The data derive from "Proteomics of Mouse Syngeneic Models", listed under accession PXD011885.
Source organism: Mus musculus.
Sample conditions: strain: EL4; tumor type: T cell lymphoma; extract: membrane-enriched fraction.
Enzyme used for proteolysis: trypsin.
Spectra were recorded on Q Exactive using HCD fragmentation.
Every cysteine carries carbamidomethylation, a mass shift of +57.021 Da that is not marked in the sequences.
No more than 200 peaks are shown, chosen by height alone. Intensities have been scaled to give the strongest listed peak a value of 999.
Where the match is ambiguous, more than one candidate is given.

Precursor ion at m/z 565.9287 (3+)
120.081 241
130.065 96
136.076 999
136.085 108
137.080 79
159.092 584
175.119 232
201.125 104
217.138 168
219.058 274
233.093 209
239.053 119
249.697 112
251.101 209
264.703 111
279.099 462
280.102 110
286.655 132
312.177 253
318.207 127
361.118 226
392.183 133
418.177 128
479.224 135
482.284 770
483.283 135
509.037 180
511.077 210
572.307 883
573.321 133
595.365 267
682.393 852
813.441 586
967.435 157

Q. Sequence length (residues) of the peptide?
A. 14 residues.

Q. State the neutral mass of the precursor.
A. Take the m/z, subtract 1.00728, multiply what remains by 3, and you get 1694.764 Da.

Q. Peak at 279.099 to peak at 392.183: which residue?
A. Subtraction gives 113.084, which matches the residue mass of leucine or isoleucine (L/I) (113.084).

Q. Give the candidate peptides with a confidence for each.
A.
* YDLMNDMMSLGIHR (confident)

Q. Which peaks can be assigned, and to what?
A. 136.076 [imm Y], 137.080 [imm Y+i], 175.119 [y1], 201.125 [int(SL)], 251.101 [a2], 279.099 [b2], 280.102 [b2+i], 312.177 [y2], 361.118 [int(MND)], 392.183 [b3], 482.284 [y4], 483.283 [y4+i], 595.365 [y5], 682.393 [y6], 813.441 [y7]

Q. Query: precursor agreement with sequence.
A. Theoretical m/z = 565.9266, thus error = +3.8 ppm.